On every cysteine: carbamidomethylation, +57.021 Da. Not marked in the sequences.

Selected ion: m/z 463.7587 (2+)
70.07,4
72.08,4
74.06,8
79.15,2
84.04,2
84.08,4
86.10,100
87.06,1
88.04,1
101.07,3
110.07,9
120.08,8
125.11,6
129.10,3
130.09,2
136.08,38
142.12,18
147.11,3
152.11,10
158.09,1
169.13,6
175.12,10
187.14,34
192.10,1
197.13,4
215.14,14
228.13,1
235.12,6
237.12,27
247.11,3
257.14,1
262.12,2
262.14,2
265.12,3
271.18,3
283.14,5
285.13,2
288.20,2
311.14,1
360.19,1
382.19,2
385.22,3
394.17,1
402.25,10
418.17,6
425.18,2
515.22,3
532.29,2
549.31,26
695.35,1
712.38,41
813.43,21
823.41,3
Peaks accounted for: 175.12 [y1], 288.20 [y2], 402.25 [y3], 549.31 [y4], 712.38 [y5], 813.43 [y6], 215.14 [b2], 158.09 [y1-NH3], 271.18 [y2-NH3], 385.22 [y3-NH3], 532.29 [y4-NH3], 695.35 [y5-NH3], 197.13 [b2-H2O], 360.19 [b3-H2O], 187.14 [a2], 228.13 [int. NL], 237.12 [int. TY-CO], 247.11 [int. TY-H2O], 262.12 [int. FN], 265.12 [int. TY], 283.14 [int. YF-CO], 311.14 [int. YF], 425.18 [int. YFN], 74.06 [T immonium], 86.10 [L/I immonium], 87.06 [N immonium], 120.08 [F immonium], 136.08 [Y immonium]
Leading candidate: LTYFNLR
Reliability: 0.99
Modifications: none | Formula: C44H67N11O11 | Calculated mass: 925.5022 Da | Mass error: +0.7 ppm | Cleavages seen: 6 of 6 | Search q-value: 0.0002 | Source protein: Hematopoietic prostaglandin D synthase (HPGDS, H0YY59) | Location: 51-57 | Species: Taeniopygia guttata

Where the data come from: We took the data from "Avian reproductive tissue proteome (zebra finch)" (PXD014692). Source species: Taeniopygia guttata. Recorded for this sample: run type: fraction series; extract: RIPA buffer protein extract, SDS-PAGE in-gel tryptic digest. enzyme=trypsin. Measured on Q Exactive (HCD).